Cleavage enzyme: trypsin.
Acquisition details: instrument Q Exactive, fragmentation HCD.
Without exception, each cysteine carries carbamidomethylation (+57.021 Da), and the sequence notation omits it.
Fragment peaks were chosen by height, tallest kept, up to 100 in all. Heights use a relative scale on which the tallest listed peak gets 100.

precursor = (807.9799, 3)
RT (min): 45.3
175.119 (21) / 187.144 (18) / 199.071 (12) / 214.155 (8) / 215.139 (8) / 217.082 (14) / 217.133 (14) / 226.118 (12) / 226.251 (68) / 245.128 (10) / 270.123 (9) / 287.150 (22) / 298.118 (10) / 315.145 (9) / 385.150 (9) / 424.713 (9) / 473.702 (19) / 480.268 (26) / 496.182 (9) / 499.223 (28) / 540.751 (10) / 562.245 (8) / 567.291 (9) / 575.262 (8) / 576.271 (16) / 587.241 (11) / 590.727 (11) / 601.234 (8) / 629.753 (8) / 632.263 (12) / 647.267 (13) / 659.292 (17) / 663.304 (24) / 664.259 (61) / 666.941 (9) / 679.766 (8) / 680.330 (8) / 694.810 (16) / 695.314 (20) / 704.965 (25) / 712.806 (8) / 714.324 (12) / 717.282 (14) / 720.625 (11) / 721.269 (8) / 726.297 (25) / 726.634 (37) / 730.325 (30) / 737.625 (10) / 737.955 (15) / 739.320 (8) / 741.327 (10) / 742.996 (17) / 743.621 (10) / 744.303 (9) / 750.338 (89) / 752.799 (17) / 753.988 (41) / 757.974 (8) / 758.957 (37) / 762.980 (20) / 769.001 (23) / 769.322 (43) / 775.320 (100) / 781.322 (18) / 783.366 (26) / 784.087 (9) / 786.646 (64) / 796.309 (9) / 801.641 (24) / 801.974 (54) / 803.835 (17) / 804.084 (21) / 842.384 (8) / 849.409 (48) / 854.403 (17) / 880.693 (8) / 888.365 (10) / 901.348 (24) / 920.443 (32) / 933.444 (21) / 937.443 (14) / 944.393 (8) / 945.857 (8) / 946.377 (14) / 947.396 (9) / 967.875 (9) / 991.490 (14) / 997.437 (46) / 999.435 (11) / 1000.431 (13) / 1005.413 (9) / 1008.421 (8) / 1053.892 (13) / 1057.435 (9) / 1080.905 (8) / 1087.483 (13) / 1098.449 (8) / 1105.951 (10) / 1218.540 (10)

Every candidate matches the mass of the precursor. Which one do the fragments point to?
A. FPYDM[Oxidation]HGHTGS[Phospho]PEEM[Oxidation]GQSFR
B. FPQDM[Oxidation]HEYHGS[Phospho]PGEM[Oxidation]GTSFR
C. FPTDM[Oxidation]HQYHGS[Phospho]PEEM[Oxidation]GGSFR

Choose B, FPQDM[Oxidation]HEYHGS[Phospho]PGEM[Oxidation]GTSFR.

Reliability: 99%
Fragment matches:
175.12  y1+
217.13  a2+
245.13  b2+
499.22  y9++
562.25  y11-H3PO4++
567.29  y5+
601.23  b9++
629.75  b10++
664.26  b11-H3PO4++
679.77  y12++
714.32  y6+
758.96  y19+++
775.32  prec-H3PO4+++
786.65  prec-CH4SO+++
801.97  prec-H2O+++
901.35  b7+
933.44  y9-CH4SO+
967.88  y16++
997.44  y9+
1080.91  y18-NH3++